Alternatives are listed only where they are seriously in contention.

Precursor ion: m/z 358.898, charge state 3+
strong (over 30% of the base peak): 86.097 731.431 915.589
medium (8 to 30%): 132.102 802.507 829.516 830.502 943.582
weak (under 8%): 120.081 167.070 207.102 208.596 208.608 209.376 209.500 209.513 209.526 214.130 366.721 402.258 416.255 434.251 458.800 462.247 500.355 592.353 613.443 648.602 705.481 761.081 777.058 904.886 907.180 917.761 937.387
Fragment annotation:
86.097	imm(L/I)
120.081	imm(F)
132.102	y1
214.130	b2
434.251	a4
462.247	b4
500.355	y4
613.443	y5
731.431	b6
802.507	a7
830.502	b7
915.589	a8
943.582	b8
Best candidate: GRTFLRVLL - tentative, 50%; GRTFLRVLI - tentative, 50%
Mass alone cannot separate the I and L versions.

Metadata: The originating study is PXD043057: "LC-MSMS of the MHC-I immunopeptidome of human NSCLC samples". Sample from Homo sapiens. Sample details: material: lung tumor tissue; clinical group: non-small cell lung carcinoma; extract: MHC class I immunoprecipitation (W6/32), eluted peptides. These peptides were analyzed without prior protease digestion. Acquisition instrument: orbitrap.